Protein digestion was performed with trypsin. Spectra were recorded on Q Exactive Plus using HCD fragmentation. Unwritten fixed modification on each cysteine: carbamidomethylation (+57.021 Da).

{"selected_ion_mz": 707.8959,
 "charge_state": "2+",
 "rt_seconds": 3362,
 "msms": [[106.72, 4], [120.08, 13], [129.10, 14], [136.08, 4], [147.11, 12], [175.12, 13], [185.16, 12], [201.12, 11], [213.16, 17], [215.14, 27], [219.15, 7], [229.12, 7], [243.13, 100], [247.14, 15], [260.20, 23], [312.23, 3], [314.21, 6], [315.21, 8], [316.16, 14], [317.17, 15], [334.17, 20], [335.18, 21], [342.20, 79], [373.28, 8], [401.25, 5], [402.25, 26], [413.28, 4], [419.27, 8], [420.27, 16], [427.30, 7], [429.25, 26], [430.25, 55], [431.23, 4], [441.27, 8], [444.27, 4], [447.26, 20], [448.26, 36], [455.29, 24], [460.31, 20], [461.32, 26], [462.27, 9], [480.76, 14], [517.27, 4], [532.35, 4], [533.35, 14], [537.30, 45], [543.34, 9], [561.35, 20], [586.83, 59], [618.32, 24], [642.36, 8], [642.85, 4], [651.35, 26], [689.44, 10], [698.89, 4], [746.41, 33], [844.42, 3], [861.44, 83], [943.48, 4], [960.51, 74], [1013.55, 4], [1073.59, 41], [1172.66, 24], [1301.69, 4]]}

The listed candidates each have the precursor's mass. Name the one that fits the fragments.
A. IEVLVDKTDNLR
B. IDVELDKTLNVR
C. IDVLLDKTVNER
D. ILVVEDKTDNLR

IEVLVDKTDNLR (A). Ion matches (b and y): 18 for A, 4 for B, 10 for C and 10 for D.

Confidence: 99%
Annotation: 175.12 [y1] | 402.25 [y3] | 517.27 [y4] | 618.32 [y5] | 746.41 [y6] | 861.44 [y7] | 431.23 [y7^2] | 960.51 [y8] | 480.76 [y8^2] | 1073.59 [y9] | 537.30 [y9^2] | 1172.66 [y10] | 586.83 [y10^2] | 651.35 [y11^2] | 243.13 [b2] | 342.20 [b3] | 455.29 [b4] | 1013.55 [b9] | 844.42 [y7-NH3] | 943.48 [y8-NH3] | 642.85 [y11-NH3^2] | 215.14 [a2] | 314.21 [a3] | 698.89 [p-H2O^2] | 185.16 [int(VL-CO)] | 201.12 [int(EV-CO)] | 213.16 [int(VL)] | 229.12 [int(EV)] | 312.23 [int(VLV)] | 441.27 [int(EVLV)]